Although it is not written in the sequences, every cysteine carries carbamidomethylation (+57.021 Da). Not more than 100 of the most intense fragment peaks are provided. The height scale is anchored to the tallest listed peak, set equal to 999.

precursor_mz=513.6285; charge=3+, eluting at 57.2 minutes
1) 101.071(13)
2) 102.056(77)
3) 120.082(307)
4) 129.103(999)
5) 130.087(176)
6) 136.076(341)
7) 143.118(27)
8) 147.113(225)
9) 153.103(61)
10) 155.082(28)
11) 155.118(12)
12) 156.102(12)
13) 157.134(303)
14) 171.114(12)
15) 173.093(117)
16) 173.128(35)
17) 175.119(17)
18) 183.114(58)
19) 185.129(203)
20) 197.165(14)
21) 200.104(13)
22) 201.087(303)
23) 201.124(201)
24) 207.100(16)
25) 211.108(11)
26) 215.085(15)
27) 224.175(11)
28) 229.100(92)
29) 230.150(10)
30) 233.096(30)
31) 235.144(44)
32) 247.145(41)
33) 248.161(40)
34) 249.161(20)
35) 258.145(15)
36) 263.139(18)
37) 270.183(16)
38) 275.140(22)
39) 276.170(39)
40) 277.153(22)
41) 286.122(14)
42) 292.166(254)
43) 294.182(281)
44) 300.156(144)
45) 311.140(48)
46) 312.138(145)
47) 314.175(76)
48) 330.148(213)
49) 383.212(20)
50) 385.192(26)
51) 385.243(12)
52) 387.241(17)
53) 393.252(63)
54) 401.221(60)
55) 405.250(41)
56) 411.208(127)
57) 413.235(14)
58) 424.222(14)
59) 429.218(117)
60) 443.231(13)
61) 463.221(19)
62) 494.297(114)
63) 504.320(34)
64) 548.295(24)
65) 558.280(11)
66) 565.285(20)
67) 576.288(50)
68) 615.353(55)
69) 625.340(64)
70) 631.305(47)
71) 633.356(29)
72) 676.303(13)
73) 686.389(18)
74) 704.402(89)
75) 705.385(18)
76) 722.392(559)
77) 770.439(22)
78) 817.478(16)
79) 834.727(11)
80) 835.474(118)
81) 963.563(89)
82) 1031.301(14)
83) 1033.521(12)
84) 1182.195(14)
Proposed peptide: IAEVYKIPMTVFK
Reliability: 0.99
PTMs: none; Elemental formula: C74H119N15O18S; Theoretical neutral mass: 1537.8578 Da; Precursor error: +3.8 ppm; Matched intensity: 86%; Source protein: 2-aminoethylphosphonate--pyruvate transaminase (FUT82_08635, A0A0B7GPP9); Protein positions: 347-359; Neutral mass: 1537.864 Da; Order not shown by the fragments: I1-A2
Assigned peaks: 129.10 -> y1-H2O; 722.39 -> y6; 136.08 -> Y immonium; 120.08 -> F immonium; 157.13 -> a2; 201.09 -> internal AE; 294.18 -> y2; 292.17 -> internal YK; 147.11 -> y1; 330.15 -> internal PMT; 185.13 -> b2; 201.12 -> internal TV; 130.09 -> y1-NH3; 312.14 -> internal PMT-H2O; 300.16 -> internal AEV; 835.47 -> y7; 173.09 -> internal AE-CO; 429.22 -> internal PMTV; 494.30 -> y4; 229.10 -> internal PM; 704.40 -> b6; 963.56 -> y8; 102.06 -> E immonium; 314.18 -> b3; 625.34 -> y5; 393.25 -> y3; 183.11 -> internal TV-H2O; 576.29 -> internal PMTVF; 235.14 -> internal VY-CO; 405.25 -> internal YKI; 247.15 -> internal VF; 276.17 -> y2-H2O; 173.13 -> internal TV-CO; 504.32 -> internal VYKI; 233.10 -> internal MT; 277.15 -> y2-NH3; 463.22 -> internal AEVY; 686.39 -> b6-H2O; 263.14 -> internal VY; 817.48 -> b7; 215.09 -> internal MT-H2O; 413.24 -> b4; 443.23 -> internal IPMT; 385.24 -> a4

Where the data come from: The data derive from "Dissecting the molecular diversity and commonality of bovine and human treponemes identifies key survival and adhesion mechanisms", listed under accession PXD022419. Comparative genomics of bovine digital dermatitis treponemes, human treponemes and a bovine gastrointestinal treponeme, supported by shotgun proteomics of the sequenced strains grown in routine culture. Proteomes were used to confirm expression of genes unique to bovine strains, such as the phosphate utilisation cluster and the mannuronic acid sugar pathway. Experimental condition: material: cell pellet. The digest was prepared with trypsin. Analysis was carried out on Q Exactive.